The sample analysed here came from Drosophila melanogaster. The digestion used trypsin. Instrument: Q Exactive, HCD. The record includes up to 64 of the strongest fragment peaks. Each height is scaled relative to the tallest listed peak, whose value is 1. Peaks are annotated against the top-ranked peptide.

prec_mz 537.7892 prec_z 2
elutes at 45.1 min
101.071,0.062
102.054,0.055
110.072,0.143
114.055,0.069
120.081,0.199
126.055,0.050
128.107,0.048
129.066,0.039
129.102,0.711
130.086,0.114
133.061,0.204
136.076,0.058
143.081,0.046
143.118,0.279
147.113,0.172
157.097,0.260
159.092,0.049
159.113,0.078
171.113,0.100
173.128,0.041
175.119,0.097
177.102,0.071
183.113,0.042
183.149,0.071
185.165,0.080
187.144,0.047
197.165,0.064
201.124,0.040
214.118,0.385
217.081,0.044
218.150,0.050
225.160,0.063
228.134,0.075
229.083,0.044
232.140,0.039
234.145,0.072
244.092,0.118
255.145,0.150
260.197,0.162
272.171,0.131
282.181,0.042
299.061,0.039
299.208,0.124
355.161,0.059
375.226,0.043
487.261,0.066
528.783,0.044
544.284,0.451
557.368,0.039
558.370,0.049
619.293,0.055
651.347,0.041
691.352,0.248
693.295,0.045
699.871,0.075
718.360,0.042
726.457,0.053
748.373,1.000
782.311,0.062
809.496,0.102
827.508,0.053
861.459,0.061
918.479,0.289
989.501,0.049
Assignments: 101.071: Imm-Q, 120.081: Imm-F, 129.102: a_2, 143.118: GL-CO internal, 157.097: b_2, 171.113: GL internal, 175.119: y_1, 214.118: b_3, 228.134: GLG internal, 255.145: y_2-NH3, 272.171: y_2, 487.261: y_4, 528.783: precursor-H2O++, 544.284: y_5, 691.352: y_6, 748.373: y_7, 861.459: y_8, 918.479: y_9
Likeliest peptide: GVGLGFGSQPR
Reliability: very high
Modifications: none
Bonds covered: 8 of 10
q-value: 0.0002